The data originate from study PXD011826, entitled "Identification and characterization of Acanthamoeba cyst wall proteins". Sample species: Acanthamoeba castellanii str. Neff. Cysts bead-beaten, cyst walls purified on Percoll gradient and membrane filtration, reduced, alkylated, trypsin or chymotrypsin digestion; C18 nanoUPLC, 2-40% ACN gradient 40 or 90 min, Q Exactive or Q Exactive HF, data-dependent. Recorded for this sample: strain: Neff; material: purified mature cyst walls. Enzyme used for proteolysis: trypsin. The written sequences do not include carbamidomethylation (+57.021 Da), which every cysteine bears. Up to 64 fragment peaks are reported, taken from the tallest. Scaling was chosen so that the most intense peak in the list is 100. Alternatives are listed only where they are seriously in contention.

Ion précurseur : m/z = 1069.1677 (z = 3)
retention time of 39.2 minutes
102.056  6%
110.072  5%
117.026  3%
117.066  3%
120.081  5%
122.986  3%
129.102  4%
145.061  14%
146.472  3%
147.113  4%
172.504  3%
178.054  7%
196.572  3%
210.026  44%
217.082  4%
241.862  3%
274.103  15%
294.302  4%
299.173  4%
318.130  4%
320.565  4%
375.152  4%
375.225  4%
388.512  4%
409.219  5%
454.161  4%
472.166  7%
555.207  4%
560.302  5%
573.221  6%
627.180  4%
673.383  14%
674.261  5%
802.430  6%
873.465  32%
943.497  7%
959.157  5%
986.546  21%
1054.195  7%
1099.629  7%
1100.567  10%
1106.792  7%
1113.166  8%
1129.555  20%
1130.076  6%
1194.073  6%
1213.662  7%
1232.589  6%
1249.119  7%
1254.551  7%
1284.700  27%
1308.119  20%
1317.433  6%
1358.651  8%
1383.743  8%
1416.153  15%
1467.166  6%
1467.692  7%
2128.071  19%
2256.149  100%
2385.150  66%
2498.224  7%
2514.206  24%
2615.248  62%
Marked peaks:
* 147.113 = y1 +K
* 375.225 = y3 +LD
* 560.302 = y5 +GQ
* 673.383 = y6 +L
* 802.430 = y7 +E
* 873.465 = y8 +A
* 986.546 = y9 +I
* 1099.629 = y10 +L
* 1213.662 = y11 +N
* 1284.700 = y12 +A
* 2128.071 = y19
* 2256.149 = y21 +GA
* 2385.150 = y22 +E
* 2514.206 = y23 +E
* 2615.248 = y24 +T
* 1308.119 = y24++
* 1358.651 = y25++ +T
* 145.061 = b2 +SG
* 274.103 = b3 +E
* 375.152 = b4 +T
* 1416.153 = b27++
* 129.102 = y1-H2O
* 1249.119 = y23-NH3++
* 472.166 = b5-H2O
* 573.221 = b6-H2O
* 674.261 = b7-H2O
* 117.066 = a2
* 217.082 = int(TD)
* 318.130 = int(TDT)
* 102.056 = imm E
Putative IDs:
  SGETDTTEEGAEDDEQKVANLIAELGQLDK [0.99]
PTMs: none
Precursor error: +0.6 ppm
From protein: E1 ubiquitin-activating enzyme (ACA1_261410, L8GHQ6)
Location: 796-825
Taxon: Acanthamoeba castellanii
Measured neutral mass: 3204.481 Da